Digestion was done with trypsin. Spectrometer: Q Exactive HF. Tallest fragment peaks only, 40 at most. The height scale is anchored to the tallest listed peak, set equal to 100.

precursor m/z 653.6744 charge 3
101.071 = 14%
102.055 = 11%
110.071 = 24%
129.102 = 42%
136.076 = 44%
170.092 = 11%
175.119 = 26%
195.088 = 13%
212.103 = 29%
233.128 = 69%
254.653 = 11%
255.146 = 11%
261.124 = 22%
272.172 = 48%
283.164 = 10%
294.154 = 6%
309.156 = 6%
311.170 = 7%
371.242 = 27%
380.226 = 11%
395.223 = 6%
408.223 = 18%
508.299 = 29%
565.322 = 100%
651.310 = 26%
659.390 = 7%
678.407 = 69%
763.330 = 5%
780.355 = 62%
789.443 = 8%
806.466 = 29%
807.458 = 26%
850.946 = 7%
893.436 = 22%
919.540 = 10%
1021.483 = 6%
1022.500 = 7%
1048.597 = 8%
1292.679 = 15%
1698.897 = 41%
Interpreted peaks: 101.07: imm. Q, 102.06: imm. E, 110.07: imm. H, 136.08: imm. Y, 175.12: y(1), 195.09: int. GH, 212.10: int. PN, 233.13: a(2), 254.65: y(4)^2, 255.15: y(2)-NH3, 261.12: b(2), 272.17: y(2), 283.16: y(5)^2, 294.15: int. GHV, 309.16: int. PPN, 311.17: int. PNV, 371.24: y(3), 395.22: y(7)-NH3^2, 408.22: int. PPNV, 508.30: y(4), 565.32: y(5), 651.31: b(6)-NH3, 678.41: y(6), 789.44: y(7)-NH3, 806.47: y(7), 919.54: y(8), 1048.60: y(9), 1698.90: y(15)
Peptide call: PYPPNVNEEIQIGHVPR [high, 99%]
PTMs: none | Theoretical neutral mass: 1958.0010 Da | Error: +0.2 ppm | Matched intensity: 77% | Cleavages seen: 10 of 16 | Neutral mass: 1958.001 Da | Order not fixed by the main ion series: P1-Y2, P3-E8